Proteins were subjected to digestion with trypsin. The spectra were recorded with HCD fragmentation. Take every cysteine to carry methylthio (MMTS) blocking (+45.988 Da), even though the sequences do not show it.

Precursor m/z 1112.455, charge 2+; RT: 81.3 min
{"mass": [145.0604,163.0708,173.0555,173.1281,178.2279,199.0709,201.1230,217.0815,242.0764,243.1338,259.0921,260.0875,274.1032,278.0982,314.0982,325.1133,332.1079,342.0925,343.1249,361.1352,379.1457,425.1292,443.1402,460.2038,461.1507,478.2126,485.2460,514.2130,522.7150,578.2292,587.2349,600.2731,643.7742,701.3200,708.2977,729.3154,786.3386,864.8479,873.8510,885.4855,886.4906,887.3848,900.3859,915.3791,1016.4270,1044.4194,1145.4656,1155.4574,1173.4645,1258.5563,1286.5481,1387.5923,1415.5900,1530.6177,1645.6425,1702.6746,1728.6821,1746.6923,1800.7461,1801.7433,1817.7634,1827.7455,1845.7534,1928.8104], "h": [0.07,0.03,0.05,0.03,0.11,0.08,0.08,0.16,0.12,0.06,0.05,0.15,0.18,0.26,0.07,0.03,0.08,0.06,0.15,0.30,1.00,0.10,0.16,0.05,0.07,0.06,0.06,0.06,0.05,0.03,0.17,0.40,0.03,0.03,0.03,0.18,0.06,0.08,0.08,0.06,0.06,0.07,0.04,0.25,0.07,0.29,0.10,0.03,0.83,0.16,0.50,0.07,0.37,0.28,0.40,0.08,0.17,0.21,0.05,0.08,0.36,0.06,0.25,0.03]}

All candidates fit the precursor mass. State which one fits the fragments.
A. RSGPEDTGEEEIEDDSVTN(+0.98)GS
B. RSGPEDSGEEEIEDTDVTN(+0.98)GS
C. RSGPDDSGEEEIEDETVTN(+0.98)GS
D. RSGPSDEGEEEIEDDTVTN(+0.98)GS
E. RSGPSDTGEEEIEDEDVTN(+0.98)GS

The answer is D.

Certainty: high, 98%
Explained peaks: 145.0604 = y2-H2O; 163.0708 = y2; 173.0555 = internal-N(+0.98)G; 173.1281 = internal-TV-CO; 199.0709 = internal-DT-H2O; 201.1230 = internal-TV; 217.0815 = internal-DT; 243.1338 = internal-EI; 259.0921 = internal-EE; 260.0875 = y3-H2O; 274.1032 = internal-TN(+0.98)G; 278.0982 = y3; 314.0982 = internal-SDE-H2O; 332.1079 = internal-SDE; 361.1352 = y4-H2O; 379.1457 = y4; 460.2038 = y5-H2O; 461.1507 = internal-EDDT; 478.2126 = y5; 485.2460 = b5; 522.7150 = b10^2+; 578.2292 = b11-H2O^2+; 587.2349 = b11^2+; 600.2731 = b6; 643.7742 = b12^2+; 701.3200 = a7; 708.2977 = b13^2+; 729.3154 = b7; 786.3386 = b8; 864.8479 = b16-H2O^2+; 873.8510 = b16^2+; 887.3848 = a9; 915.3791 = b9; 1016.4270 = a10; 1044.4194 = b10; 1145.4656 = a11; 1155.4574 = b11-H2O; 1173.4645 = b11; 1258.5563 = a12; 1286.5481 = b12; 1387.5923 = a13; 1415.5900 = b13; 1530.6177 = b14; 1645.6425 = b15; 1728.6821 = b16-H2O; 1746.6923 = b16; 1817.7634 = a17; 1827.7455 = b17-H2O; 1845.7534 = b17; 1928.8104 = b18-H2O